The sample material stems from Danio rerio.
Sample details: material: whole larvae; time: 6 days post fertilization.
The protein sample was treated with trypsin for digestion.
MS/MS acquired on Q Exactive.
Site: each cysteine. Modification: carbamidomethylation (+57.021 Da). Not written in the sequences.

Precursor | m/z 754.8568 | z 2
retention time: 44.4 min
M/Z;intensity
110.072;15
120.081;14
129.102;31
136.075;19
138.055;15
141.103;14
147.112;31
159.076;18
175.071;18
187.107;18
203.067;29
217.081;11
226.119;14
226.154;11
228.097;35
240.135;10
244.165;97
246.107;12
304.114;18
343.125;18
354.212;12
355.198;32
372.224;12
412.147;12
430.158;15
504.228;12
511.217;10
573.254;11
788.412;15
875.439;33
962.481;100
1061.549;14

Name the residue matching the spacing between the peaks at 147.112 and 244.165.
The gap equals 97.053 and corresponds to proline (P), which has a residue mass of 97.053.

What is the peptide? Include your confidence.
SDTGSVSSSSEIQPK
Probability: 99%

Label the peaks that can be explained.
{"y1-H2O": 129.102, "y1": 147.112, "internal TG": 159.076, "a2": 175.071, "internal SV": 187.107, "b2": 203.067, "internal DT": 217.081, "internal QP": 226.119, "y2-H2O": 226.154, "internal TGS-H2O": 228.097, "y2": 244.165, "internal TGS": 246.107, "b3": 304.114, "b4-H2O": 343.125, "y3-H2O": 354.212, "y3-NH3": 355.198, "y3": 372.224, "b5-H2O": 430.158, "y7": 788.412, "y8": 875.439, "y9": 962.481, "y10": 1061.549}